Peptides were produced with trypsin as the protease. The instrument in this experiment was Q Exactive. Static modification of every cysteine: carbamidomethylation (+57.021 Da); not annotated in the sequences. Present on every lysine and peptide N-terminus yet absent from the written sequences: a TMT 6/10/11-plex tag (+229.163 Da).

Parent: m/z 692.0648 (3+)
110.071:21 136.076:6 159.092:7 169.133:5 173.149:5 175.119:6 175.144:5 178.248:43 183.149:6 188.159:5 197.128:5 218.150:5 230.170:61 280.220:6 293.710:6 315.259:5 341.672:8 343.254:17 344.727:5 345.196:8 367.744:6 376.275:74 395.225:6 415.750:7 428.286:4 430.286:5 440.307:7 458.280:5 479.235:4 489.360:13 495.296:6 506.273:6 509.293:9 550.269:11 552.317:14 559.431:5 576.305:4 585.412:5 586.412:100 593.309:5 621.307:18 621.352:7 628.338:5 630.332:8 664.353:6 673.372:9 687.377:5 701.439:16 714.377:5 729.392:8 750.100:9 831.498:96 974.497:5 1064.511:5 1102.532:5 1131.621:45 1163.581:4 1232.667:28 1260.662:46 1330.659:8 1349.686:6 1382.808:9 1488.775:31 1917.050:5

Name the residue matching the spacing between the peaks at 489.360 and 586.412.
Gap of 97.052 observed, consistent with residue mass 97.053 for proline (P).

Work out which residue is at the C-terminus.
K (lysine).

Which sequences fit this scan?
{"KEDWNEIDPIK": "99%"}

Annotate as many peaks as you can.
{"159.092": "W immonium", "230.170": "whole tag", "293.710": "y3++", "376.275": "y1", "489.360": "y2", "509.293": "b4++", "559.431": "a1", "586.412": "y3", "687.377": "b7++", "701.439": "y4", "831.498": "b3", "1131.621": "b5", "1232.667": "a6", "1260.662": "b6", "1488.775": "b8"}

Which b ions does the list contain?
b3, b4, b5, b6, b7 and b8.

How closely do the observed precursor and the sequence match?
m/z calculated: 692.0644. Resulting error: +0.5 ppm.